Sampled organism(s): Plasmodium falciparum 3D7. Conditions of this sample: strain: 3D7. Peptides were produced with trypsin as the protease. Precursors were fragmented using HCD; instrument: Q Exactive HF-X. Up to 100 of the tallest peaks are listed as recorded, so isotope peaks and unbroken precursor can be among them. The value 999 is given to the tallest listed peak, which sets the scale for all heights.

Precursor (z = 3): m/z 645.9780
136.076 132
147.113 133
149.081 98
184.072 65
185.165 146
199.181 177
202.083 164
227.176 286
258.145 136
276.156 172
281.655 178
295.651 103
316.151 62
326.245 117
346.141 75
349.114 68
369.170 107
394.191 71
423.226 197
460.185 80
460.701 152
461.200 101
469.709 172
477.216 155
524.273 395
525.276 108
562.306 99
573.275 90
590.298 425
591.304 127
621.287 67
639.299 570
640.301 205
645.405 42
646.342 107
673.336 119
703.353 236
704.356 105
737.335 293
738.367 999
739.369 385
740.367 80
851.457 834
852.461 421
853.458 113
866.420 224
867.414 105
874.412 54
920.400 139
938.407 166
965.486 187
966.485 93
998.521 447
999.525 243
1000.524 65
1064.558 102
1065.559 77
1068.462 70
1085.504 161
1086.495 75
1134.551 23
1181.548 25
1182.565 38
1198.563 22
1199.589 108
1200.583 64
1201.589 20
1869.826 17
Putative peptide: KSM[+15.9949]NIM[+15.9949]NSFLVDTFEK (confidence 99%)
Molecular formula: C84H134N20O28S2; Precursor mass error: +0.2 ppm; Matched intensity: 75%; Cleavages seen: 11 of 15; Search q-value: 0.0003; Species: Plasmodium falciparum; Precursor neutral mass: 1934.912 Da
Peaks accounted for:
m/z 147.113: y(1)
m/z 276.156: y(2)
m/z 423.226: y(3)
m/z 524.273: y(4)
m/z 639.299: y(5)
m/z 738.367: y(6)
m/z 851.457: y(7)
m/z 998.521: y(8)
m/z 1199.589: y(10)
m/z 477.216: b(4)
m/z 590.298: b(5)
m/z 295.651: b(5)++
m/z 737.335: b(6)
m/z 369.170: b(6)++
m/z 938.407: b(8)
m/z 469.709: b(8)++
m/z 1198.563: b(10)
m/z 258.145: y(2)-H2O
m/z 621.287: y(5)-H2O
m/z 1182.565: y(10)-NH3
m/z 346.141: b(3)-NH3
m/z 460.185: b(4)-NH3
m/z 573.275: b(5)-NH3
m/z 673.336: b(6)-CH4SO
m/z 874.412: b(8)-CH4SO
m/z 920.400: b(8)-H2O
m/z 460.701: b(8)-H2O++
m/z 1068.462: b(9)-NH3
m/z 1181.548: b(10)-NH3
m/z 562.306: a(5)
m/z 184.072: internal-NS-H2O
m/z 202.083: internal-NS
m/z 316.151: internal-VDT
m/z 461.200: b(8)-H2O++ iso1
m/z 525.276: y(4) iso1
m/z 591.304: b(5) iso1
m/z 640.301: y(5) iso1
m/z 739.369: y(6) iso1
m/z 740.367: y(6) iso2
m/z 852.461: y(7) iso1
m/z 853.458: y(7) iso2
m/z 999.525: y(8) iso1
m/z 1000.524: y(8) iso2
m/z 1200.583: y(10) iso1
m/z 1201.589: y(10) iso2